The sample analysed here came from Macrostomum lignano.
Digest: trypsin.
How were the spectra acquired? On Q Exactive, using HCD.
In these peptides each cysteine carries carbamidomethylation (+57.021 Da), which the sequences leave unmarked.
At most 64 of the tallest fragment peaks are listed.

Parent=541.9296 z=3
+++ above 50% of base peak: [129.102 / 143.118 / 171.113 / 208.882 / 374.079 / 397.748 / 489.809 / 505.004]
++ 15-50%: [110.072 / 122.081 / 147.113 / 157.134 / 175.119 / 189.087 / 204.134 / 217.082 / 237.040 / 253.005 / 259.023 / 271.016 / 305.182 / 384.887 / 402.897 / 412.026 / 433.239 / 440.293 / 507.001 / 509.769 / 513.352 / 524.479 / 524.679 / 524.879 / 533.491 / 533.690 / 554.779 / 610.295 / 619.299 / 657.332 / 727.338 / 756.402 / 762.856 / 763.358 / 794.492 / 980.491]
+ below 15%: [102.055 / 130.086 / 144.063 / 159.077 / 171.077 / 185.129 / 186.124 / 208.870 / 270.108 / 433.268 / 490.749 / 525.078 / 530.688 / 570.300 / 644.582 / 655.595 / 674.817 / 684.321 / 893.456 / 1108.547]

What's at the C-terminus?
Lysine, i.e. K.

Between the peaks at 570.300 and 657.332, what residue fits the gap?
With a residue mass of 87.032, serine (S) matches the gap of 87.032.

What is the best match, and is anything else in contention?
VASEEGASHVSHGATGK
Match confidence: very high, 99%

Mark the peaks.
102.06 → imm(E)
110.07 → imm(H)
129.10 → y1-H2O
130.09 → y1-NH3
143.12 → a2
147.11 → y1
171.11 → b2
186.12 → y2-H2O
204.13 → y2
305.18 → y3
433.24 → y5
490.75 → y10 2+
554.78 → y12 2+
570.30 → y6
610.30 → y13-H2O 2+
619.30 → y13 2+
657.33 → y7
674.82 → y14-H2O 2+
727.34 → y15 2+
756.40 → y8
762.86 → y16 2+
763.36 → y16 2+ isotope
893.46 → y9
980.49 → y10
1108.55 → y12